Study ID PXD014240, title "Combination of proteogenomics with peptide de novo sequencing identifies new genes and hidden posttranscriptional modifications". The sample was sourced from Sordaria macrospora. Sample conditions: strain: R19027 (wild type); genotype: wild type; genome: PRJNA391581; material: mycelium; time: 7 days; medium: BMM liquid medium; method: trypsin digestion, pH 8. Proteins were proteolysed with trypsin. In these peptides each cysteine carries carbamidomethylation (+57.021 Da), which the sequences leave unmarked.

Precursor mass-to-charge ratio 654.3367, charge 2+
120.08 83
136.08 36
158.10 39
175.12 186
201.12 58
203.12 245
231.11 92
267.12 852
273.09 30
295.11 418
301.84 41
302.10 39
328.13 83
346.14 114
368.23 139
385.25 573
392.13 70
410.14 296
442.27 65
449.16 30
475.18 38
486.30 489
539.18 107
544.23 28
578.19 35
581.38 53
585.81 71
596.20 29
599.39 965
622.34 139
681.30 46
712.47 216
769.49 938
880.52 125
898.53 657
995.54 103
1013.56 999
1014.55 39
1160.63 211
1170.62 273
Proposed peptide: M(ox)FDEGILTPLR, 99%
PTMs: oxidation on M1 | Elemental formula: C58H94N14O18S | Precursor mass error: -0.2 ppm | Matched intensity: 88% | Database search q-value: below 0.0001 | Organism: Sordaria macrospora | Observed mass: 1306.659 Da | Order not shown by the fragments: P9-L10
Peak assignments: 175.12 y1, 385.25 y3, 486.30 y4, 599.39 y5, 712.47 y6, 769.49 y7, 898.53 y8, 1013.56 y9, 1160.63 y10, 295.11 b2, 410.14 b3, 539.18 b4, 596.20 b5, 368.23 y3-NH3, 581.38 y5-H2O, 880.52 y8-H2O, 995.54 y9-H2O, 231.11 b2-CH4SO, 346.14 b3-CH4SO, 392.13 b3-H2O, 475.18 b4-CH4SO, 578.19 b5-H2O, 267.12 a2, 622.34 precursor-CH4SO²⁺, 302.10 int DEG, 120.08 imm F